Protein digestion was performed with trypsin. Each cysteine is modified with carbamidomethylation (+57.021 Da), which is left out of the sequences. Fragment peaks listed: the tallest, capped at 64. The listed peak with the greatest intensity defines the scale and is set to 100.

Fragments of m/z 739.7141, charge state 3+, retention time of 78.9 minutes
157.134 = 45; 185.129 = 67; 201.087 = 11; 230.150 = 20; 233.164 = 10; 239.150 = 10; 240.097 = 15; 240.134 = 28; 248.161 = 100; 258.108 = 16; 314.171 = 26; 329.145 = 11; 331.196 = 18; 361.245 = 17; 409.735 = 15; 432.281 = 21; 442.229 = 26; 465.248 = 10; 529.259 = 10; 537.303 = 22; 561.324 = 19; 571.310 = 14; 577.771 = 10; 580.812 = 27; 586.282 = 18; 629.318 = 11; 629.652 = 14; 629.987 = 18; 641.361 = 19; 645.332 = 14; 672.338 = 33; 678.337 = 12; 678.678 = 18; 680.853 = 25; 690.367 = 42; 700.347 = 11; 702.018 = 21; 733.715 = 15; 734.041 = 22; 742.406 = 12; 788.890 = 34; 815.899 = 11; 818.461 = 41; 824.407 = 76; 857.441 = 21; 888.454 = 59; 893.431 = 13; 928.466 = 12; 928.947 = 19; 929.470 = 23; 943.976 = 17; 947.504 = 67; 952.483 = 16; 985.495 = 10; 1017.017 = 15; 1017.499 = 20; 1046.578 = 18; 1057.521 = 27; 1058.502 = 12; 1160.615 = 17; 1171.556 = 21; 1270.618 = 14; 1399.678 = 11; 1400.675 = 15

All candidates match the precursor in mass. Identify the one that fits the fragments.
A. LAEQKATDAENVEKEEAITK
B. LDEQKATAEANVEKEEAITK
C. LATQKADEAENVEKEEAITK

LAEQKATDAENVEKEEAITK, choice A.

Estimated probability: 0.99
Annotated peaks: 157.134 [a2], 185.129 [b2], 201.087 [internal AE], 230.150 [y2-H2O], 240.097 [internal EQ-H2O], 248.161 [y2], 258.108 [internal EQ], 314.171 [b3], 329.145 [internal AEQ], 361.245 [y3], 409.735 [y7++], 432.281 [y4], 442.229 [b4], 465.248 [y8-H2O++], 529.259 [b10++], 561.324 [y5], 577.771 [b11-NH3++], 580.812 [y10++], 586.282 [b11++], 641.361 [b6], 645.332 [y11++], 672.338 [y12-NH3++], 678.337 [y18+++], 680.853 [y12++], 690.367 [y6], 700.347 [b13++], 702.018 [y19+++], 733.715 [parent-H2O+++], 734.041 [parent-NH3+++], 742.406 [b7], 788.890 [y14++], 815.899 [y15-NH3++], 818.461 [y7], 824.407 [y15++], 857.441 [b8], 888.454 [y16++], 893.431 [b16++], 928.466 [b9], 928.947 [b17++], 943.976 [y17-NH3++], 947.504 [y8], 952.483 [y17++], 985.495 [b18++], 1017.017 [y18++], 1046.578 [y9], 1057.521 [b10], 1160.615 [y10], 1171.556 [b11], 1270.618 [b12], 1399.678 [b13], 1400.675 [b13 isotope]